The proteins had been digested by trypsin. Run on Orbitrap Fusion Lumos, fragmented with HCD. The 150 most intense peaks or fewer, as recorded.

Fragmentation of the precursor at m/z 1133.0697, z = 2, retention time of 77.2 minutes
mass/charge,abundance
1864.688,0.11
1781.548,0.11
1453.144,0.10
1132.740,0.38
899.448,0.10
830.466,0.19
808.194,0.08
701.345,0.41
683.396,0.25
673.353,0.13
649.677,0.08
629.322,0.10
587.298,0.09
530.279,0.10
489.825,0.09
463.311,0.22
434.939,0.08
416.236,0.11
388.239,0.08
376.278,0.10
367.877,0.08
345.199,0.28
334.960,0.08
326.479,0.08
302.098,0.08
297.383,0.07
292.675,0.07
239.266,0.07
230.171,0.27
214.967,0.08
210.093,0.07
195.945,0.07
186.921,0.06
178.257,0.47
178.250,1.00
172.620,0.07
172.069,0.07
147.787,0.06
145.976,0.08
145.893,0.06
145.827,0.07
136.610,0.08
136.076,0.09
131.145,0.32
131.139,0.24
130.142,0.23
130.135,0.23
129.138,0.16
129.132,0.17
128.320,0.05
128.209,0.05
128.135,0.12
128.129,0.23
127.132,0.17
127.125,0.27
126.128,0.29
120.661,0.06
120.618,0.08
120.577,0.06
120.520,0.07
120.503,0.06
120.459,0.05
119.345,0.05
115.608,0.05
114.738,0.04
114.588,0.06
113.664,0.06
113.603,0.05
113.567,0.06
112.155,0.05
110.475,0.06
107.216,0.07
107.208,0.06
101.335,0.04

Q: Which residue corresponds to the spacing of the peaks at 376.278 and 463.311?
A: A residue mass of 87.032, that of serine (S), matches the observed gap of 87.033.

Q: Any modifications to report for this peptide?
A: Yes (a TMT 6/10/11-plex tag on the N-terminus and a TMT 6/10/11-plex tag on K17).

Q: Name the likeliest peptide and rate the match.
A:
1. (+229.16)-DANGNPTYNSTAFGYSK(+229.16) | near certain

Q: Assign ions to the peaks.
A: 126.128: tag reporter; 127.125: tag reporter; 127.132: tag reporter; 128.129: tag reporter; 128.135: tag reporter; 129.132: tag reporter; 129.138: tag reporter; 130.135: tag reporter; 130.142: tag reporter; 131.139: tag reporter; 131.145: tag reporter; 136.076: Y immonium; 230.171: cleaved tag; 345.199: b1; 376.278: y1; 388.239: a2; 416.236: b2; 463.311: y2; 530.279: b3; 587.298: b4; 673.353: a5; 683.396: y4; 701.345: b5; 830.466: y5; 899.448: b7

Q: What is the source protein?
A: Glycoside hydrolase family 18 (Dhaf_4489, B8FWJ2), residues 584 to 600.

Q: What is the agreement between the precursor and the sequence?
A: theoretical_mz=1133.0630; error=+5.9 ppm.